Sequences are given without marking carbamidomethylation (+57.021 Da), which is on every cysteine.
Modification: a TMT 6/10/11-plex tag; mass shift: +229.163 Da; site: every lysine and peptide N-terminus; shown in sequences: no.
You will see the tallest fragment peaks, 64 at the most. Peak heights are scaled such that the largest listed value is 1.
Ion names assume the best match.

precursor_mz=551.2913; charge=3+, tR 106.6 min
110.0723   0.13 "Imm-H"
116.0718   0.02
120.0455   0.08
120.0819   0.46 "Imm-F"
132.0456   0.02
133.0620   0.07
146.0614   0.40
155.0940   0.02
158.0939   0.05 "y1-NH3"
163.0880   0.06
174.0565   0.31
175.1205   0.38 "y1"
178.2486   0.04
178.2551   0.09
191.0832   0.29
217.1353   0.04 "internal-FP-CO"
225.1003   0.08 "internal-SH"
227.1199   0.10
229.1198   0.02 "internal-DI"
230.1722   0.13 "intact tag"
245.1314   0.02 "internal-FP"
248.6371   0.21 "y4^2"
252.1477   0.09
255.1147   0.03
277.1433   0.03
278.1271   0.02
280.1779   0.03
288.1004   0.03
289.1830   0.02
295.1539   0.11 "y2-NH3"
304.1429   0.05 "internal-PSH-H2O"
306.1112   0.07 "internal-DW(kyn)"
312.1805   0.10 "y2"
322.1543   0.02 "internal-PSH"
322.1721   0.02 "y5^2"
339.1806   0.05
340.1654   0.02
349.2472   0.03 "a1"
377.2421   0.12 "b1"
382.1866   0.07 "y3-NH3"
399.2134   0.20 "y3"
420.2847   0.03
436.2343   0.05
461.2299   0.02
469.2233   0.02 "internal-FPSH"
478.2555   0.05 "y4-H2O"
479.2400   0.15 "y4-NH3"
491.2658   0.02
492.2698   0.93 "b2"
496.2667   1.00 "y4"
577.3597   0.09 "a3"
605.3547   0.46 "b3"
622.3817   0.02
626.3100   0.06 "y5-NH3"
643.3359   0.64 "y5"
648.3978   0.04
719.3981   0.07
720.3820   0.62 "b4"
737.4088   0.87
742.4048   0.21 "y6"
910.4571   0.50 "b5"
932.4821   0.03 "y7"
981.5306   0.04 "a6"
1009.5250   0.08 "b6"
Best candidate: FDIDW(kyn)VFPSHR
Reliability: 90%
Other contenders: none in contention
Mods: oxidation to kynurenine on W5
Theoretical neutral mass: 1650.8357 Da
Precursor mass error: +9.9 ppm
Explained intensity: 71%
Protein match: Beta-lactamase domain protein (Dhaf_1031, B8FZL7)
Observed mass: 1650.852 Da
Order taken from the database: none

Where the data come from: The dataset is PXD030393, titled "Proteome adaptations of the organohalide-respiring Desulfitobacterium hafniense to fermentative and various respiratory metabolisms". The analysed material came from Desulfitobacterium hafniense DCB-2. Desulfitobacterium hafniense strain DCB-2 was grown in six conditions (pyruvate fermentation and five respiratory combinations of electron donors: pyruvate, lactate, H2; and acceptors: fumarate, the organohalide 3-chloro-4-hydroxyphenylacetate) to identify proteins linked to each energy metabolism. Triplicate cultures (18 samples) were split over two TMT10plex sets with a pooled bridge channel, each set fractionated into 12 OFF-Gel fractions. Peptides were generated by digestion with trypsin. Instrument used: Orbitrap Fusion Lumos. Fragmentation used: HCD.